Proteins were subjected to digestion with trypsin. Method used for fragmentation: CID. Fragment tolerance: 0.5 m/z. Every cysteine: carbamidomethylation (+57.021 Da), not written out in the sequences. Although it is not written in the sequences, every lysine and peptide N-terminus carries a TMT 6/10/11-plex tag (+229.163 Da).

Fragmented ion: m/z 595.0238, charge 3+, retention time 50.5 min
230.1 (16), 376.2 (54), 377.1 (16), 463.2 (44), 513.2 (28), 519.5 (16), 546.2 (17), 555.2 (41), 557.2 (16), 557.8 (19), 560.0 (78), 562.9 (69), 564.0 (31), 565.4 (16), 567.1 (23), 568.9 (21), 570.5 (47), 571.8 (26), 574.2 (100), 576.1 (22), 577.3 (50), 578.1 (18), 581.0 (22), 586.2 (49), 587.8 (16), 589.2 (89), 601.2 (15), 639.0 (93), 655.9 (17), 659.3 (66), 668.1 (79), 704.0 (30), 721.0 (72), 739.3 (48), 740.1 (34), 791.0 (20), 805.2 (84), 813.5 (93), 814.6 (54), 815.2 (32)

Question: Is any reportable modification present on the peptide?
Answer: No, none to report.

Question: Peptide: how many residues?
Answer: Peptide length = 15 residues.

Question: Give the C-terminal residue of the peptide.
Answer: Arginine, R.

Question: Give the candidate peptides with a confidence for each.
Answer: IVLVQSVRPGGAAMR
Est. probability: 99%

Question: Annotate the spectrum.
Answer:
555.2 b3
562.9 b8^2+
565.4 y11^2+
659.3 y7 or b11-H2O^2+
668.1 b11^2+
704.0 b12^2+
721.0 y14^2+
739.3 b13^2+
805.2 b14^2+
815.2 y8